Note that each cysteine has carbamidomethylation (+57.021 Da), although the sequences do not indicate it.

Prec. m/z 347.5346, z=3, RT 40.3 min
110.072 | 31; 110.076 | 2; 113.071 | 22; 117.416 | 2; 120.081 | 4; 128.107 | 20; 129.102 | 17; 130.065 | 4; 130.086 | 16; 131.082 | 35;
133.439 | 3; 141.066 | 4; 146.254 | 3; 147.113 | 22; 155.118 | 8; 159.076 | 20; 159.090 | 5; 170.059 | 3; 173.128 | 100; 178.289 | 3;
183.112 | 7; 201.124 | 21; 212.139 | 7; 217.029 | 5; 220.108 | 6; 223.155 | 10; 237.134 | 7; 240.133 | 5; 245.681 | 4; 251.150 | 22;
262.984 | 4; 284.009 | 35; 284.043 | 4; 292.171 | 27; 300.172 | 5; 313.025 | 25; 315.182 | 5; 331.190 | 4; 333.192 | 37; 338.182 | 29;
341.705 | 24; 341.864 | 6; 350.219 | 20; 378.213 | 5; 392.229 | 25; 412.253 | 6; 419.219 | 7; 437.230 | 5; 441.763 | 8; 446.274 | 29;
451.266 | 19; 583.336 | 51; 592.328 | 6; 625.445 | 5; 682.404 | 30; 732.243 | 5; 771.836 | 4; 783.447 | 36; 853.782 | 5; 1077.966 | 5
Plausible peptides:
  GTVTVHLWK: 0.99
Modifications: none; Intensity explained: 75%; Protein match: Inositol hexakisphosphate kinase 3 (IP6K3, Q96PC2); Location: 67-75; Residues whose order the peaks leave open: G1-T2
Peak labels:
mz,ion
110.072,imm. H
129.102,y1-H2O+
130.086,y1-NH3+
131.082,a2+
141.066,b2-H2O+
147.113,y1+
159.076,b2+
159.090,imm. W
173.128,internal TV-CO
183.112,internal TV-H2O
201.124,internal TV
223.155,internal HL-CO
237.134,internal VH
240.133,b3-H2O+
251.150,internal HL
292.171,y4++
300.172,internal LW
315.182,y2-H2O+
333.192,y2+
338.182,internal TVH
341.705,y5++
350.219,internal VHL
392.229,y6++
437.230,internal HLW
441.763,y7++
446.274,y3+
451.266,internal TVHL
583.336,y4+
682.404,y5+
783.447,y6+

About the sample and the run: The sample derives from Homo sapiens. Proteins were digested with trypsin. MS/MS fragmentation: HCD.